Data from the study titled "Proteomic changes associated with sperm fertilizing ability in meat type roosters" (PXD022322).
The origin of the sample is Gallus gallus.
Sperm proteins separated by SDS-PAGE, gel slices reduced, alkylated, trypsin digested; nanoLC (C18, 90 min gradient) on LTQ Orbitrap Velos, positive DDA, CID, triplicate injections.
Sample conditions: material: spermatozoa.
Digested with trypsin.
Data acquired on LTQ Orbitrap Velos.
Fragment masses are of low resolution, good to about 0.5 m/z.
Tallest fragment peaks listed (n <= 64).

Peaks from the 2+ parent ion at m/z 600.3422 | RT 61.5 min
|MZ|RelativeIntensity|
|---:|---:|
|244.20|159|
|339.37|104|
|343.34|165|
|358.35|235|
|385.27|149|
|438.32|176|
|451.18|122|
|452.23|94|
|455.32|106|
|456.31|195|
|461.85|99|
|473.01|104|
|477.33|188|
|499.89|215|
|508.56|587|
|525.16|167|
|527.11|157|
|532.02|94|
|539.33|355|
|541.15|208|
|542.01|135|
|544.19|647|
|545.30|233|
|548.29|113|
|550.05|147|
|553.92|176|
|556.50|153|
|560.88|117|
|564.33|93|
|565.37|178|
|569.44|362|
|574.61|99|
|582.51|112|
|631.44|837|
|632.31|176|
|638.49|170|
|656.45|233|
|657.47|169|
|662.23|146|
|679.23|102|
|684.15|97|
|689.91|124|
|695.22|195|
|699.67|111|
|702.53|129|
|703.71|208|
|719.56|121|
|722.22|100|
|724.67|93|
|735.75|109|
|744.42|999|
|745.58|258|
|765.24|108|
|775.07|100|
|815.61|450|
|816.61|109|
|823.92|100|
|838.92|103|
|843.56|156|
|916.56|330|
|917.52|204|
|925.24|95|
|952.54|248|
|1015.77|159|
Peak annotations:
y2: 244.20
y3: 358.35
b4: 385.27
b5-H2O: 438.32
b5: 456.31
y9 2+: 508.56
y10 2+ or y4: 544.19
b6: 569.44
y5: 631.44
y5 iso1: 632.31
b7-H2O: 638.49
b7: 656.45
y6: 744.42
y6 iso1: 745.58
y7: 815.61
y7 iso1: 816.61
y8: 916.56
y8 iso1: 917.52
y9: 1015.77
Assignment: LAVTAISWNPK
Posterior probability: 99%
PTMs: none | Matched intensity: 50% | Backbone bonds with an ion: 8 of 10 | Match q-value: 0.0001 | Taxon: Gallus gallus | Observed mass: 1198.670 Da